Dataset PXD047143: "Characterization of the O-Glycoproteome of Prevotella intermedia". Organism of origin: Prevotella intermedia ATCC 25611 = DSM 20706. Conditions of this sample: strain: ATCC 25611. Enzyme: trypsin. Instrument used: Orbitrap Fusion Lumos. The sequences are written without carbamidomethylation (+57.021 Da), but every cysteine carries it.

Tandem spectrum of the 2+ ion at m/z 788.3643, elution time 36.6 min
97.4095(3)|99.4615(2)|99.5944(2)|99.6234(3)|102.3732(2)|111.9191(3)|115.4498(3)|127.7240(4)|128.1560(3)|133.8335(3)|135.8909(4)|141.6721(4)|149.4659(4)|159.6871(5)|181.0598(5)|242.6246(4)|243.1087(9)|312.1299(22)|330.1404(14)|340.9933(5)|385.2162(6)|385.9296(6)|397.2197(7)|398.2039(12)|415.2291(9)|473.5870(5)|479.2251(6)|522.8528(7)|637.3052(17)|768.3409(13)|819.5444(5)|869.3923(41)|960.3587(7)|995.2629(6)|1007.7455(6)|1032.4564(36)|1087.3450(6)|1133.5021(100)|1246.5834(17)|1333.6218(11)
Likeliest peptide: AGNSITYTMSNFNR
Confidence in the match: almost certain, 99%
Modified residues: none
Molecular formula: C66H102N20O23S
Theoretical neutral mass: 1574.7147 Da
Error: -0.4 ppm
Explained intensity: 66%
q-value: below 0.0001
Observed mass: 1574.714 Da
Matched peaks:
97.4095(3) <unknown>|99.4615(2) <unknown>|99.5944(2) <unknown>|99.6234(3) <unknown>|102.3732(2) <unknown>|111.9191(3) <unknown>|115.4498(3) <unknown>|127.7240(4) <unknown>|128.1560(3) <unknown>|133.8335(3) <unknown>|135.8909(4) <unknown>|141.6721(4) <unknown>|149.4659(4) <unknown>|159.6871(5) <unknown>|181.0598(5) <unknown>|242.6246(4) <unknown>|243.1087(9) <b3>|312.1299(22) <b4-H2O>|330.1404(14) <b4>|340.9933(5) <unknown>|385.2162(6) <unknown>|385.9296(6) <unknown>|397.2197(7) <unknown>|398.2039(12) <unknown>|415.2291(9) <unknown>|473.5870(5) <unknown>|479.2251(6) <unknown>|522.8528(7) <unknown>|637.3052(17) <y5>|768.3409(13) <y6>|819.5444(5) <unknown>|869.3923(41) <y7>|960.3587(7) <unknown>|995.2629(6) <unknown>|1007.7455(6) <unknown>|1032.4564(36) <y8>|1087.3450(6) <unknown>|1133.5021(100) <y9>|1246.5834(17) <y10>|1333.6218(11) <y11>